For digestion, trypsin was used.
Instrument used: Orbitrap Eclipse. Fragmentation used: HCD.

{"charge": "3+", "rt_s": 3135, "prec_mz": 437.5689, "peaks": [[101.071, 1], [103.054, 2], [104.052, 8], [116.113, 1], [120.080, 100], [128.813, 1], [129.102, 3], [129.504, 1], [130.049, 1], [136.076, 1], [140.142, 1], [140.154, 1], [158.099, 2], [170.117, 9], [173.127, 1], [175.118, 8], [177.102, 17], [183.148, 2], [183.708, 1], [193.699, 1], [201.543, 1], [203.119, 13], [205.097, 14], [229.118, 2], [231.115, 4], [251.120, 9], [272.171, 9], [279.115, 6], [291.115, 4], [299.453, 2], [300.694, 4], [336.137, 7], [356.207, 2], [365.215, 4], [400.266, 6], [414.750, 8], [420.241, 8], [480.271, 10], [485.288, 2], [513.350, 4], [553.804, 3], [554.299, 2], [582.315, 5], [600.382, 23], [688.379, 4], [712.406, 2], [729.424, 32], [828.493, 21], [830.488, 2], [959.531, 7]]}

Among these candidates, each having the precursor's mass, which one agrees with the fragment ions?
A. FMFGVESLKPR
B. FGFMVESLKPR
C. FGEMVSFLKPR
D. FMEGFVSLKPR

B = FGFMVESLKPR. A count of matched b and y ions gives 12 for A, 15 for B, 7 for C and 8 for D.

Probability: 0.99
Fragment assignments:
imm(M) 104.05
imm(F) 120.08
y1 175.12
a2 177.10
internal MV-28 203.12
b2 205.10
internal VE 229.12
internal MV 231.12
internal FM-28 251.12
y2 272.17
internal FM 279.12
y5^2 300.69
internal GFM 336.14
y6-18^2 356.21
y6^2 365.22
y3 400.27
y7^2 414.75
y8^2 480.27
y4 513.35
y9^2 553.80
y10^2 582.32
y5 600.38
y6 729.42
y7 828.49
y8 959.53